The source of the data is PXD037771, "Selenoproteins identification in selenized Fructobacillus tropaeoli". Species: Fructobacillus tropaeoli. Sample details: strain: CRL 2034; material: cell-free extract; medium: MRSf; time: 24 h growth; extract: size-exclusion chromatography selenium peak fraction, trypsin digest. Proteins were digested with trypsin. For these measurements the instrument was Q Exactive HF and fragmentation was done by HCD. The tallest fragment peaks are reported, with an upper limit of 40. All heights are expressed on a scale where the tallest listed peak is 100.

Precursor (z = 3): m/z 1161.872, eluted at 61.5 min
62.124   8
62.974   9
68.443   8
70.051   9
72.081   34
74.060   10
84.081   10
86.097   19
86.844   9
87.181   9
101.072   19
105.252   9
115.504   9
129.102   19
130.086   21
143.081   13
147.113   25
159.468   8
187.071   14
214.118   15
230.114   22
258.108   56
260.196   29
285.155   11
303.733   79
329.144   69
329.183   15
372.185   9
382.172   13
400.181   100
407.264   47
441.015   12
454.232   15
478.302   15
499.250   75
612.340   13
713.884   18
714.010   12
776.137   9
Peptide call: DAAAAVIDSDANAQVTQVQGMTNMSSDDQAAFLK
Reliability: 90%
Competing matches: none close
Mods: none; Source protein: Exopolysaccharide export protein/domain GumC/Wzc1 (GumC) (R53137_KAKDMLNK_00104, A0ABN9YNG7); Position in protein: 672-705; Species: Fructobacillus tropaeoli; Neutral mass: 3482.594 Da; Order not fixed by the main ion series: D1-A2, D8-S26, D27-A30
Ions assigned:
400.18	b5
499.25	b6
329.14	b4
258.11	b3
407.26	y3
72.08	immonium V
260.20	y2
147.11	y1
230.11	a3
130.09	y1-17
86.10	immonium L/I
129.10	y1-18
101.07	immonium Q
214.12	int AAA
454.23	y8^2
478.30	y4
329.18	int QVT
187.07	b2
612.34	b7
143.08	int AA
382.17	b5-18
285.16	int VQG
84.08	immonium K-17
74.06	y1^2
372.19	a5